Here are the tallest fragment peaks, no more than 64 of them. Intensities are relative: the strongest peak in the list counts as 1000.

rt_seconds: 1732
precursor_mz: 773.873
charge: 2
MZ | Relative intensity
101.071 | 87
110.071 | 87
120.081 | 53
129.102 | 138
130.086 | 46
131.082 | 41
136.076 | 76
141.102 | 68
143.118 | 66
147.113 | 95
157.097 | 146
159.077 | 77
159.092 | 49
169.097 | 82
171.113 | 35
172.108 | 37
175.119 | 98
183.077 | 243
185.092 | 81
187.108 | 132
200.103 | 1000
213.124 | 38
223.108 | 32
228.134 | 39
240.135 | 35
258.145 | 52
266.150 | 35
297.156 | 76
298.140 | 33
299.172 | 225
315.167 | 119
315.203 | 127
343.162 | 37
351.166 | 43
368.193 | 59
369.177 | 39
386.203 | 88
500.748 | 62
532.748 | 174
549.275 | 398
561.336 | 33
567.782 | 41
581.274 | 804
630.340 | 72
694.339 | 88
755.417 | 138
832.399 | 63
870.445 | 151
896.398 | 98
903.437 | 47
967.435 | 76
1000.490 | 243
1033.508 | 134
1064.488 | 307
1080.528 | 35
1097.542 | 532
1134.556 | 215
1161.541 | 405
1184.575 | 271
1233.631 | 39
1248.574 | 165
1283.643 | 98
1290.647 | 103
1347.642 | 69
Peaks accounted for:
immonium Q: 101.07
internal-AS-CO: 131.08
internal-PA-CO: 141.10
internal-SP-CO: 157.10
internal-AS: 159.08
internal-PA: 169.10
a2+: 172.11
y1+: 175.12
b2-NH3+: 183.08
internal-SP: 185.09
internal-VS: 187.11
b2+: 200.10
internal-QV: 228.13
internal-PPA: 266.15
internal-QVS-H2O: 297.16
b3+: 299.17
internal-QVS: 315.17
b4-H2O+: 368.19
b4-NH3+: 369.18
b4+: 386.20
y9-CH4SO++: 500.75
y9++: 532.75
y10-CH4SO++: 549.28
y10++: 581.27
y5-CH4SO+: 630.34
y5+: 694.34
y7-CH4SO+: 832.40
y7+: 896.40
y8-CH4SO+: 903.44
y8+: 967.44
y9-CH4SO+: 1000.49
y9+: 1064.49
y10-CH4SO+: 1097.54
y10+: 1161.54
y11-CH4SO+: 1184.58
y11+: 1248.57
y12-CH4SO+: 1283.64
y12+: 1347.64
Putative peptide: AQVSPPASDM(ox)LQMR
Estimated confidence: uncertain
Lower-ranked matches: AQVSPPASDMLQM(ox)R (uncertain)
Too few site-determining ions to place the modification firmly.
Protein: Peptidase inhibitor 16 (Pi16, Q9ET66)
Position in protein: 47-60

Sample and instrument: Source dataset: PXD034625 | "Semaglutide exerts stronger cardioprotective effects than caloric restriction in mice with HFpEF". Taxonomy: Mus musculus. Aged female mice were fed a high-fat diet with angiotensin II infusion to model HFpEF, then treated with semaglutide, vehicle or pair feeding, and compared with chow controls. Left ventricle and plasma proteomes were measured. The sample: material: blood plasma. Proteins were digested with trypsin. The spectra were recorded with HCD fragmentation.